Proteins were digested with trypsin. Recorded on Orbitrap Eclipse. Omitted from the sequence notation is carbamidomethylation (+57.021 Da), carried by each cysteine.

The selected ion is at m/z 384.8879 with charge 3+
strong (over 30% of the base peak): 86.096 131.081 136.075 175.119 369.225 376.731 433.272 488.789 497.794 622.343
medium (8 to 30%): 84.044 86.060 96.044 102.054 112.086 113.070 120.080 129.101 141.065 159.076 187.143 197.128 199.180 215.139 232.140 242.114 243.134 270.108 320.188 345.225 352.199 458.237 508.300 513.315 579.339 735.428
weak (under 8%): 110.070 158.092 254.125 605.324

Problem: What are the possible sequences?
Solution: GTELLNRPPR (confidence 99%)

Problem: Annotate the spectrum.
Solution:
y8²⁺: 497.794
y7²⁺: 433.272
y6²⁺: 376.731
y5-NH3: 622.343
y3: 369.225
a2: 131.081
y1: 175.119
imm L/I: 86.096
y8-H2O²⁺: 488.789
y6-NH3: 735.428
internal EL-CO: 215.139
y5²⁺: 320.188
b2-H2O: 141.065
b2: 159.076
imm E: 102.054
imm E-H2O: 84.044
imm R-NH3: 112.086
y4-NH3: 508.300
y3-NH3: 352.199
internal EL: 243.134
b3-H2O: 270.108
y1-NH3: 158.092

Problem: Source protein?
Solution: Glycosylphosphatidylinositol anchor attachment protein 1 (TGME49_319300, S8GHZ6), residues 202 to 211.

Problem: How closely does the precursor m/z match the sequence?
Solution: Theoretical m/z = 384.8876, thus error = +0.7 ppm.

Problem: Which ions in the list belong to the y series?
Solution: y1, y3, y5, y6, y7 and y8.

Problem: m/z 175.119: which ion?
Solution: m/z 175.119 is assigned as y1, that is, the last residue (R), charge 1+.